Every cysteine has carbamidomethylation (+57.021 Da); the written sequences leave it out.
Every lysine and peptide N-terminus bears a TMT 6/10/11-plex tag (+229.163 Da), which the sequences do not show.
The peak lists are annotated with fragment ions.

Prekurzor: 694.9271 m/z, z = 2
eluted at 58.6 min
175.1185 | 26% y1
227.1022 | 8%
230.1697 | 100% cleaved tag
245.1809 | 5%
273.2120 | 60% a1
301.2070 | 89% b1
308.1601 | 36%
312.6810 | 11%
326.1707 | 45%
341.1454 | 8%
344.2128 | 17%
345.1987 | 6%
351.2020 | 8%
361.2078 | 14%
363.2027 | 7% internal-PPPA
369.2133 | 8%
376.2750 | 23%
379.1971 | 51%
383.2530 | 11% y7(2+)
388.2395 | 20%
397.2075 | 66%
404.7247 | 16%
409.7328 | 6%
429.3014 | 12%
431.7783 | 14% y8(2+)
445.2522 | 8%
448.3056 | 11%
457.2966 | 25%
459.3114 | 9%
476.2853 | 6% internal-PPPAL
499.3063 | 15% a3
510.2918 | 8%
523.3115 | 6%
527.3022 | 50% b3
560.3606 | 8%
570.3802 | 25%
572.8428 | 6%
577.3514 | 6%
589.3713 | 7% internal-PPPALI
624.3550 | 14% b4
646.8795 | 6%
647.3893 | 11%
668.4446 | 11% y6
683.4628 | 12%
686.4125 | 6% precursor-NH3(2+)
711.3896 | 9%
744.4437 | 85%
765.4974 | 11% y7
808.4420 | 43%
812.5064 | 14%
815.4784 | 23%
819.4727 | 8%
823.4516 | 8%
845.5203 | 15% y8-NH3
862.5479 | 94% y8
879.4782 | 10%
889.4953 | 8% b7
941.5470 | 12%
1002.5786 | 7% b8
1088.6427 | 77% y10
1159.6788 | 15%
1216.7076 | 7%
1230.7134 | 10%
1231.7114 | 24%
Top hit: APEPPPALIVR (very strong, 99%)
Modified residues: only the fixed ones
Chemical formula: C62[13C]4H110N15[15N]O16
Order not shown by the fragments: P2-E3, P6-A7, I9-V10

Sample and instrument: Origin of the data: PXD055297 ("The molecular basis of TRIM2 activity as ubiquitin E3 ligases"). Species listed for the study: Homo sapiens and Mus musculus. Experimental condition: method: TMT isobaric labelling, high pH reversed-phase fractionation, nanoLC-MS/MS DDA; fraction: fraction 10. The protease here was trypsin. Frag. method: HCD.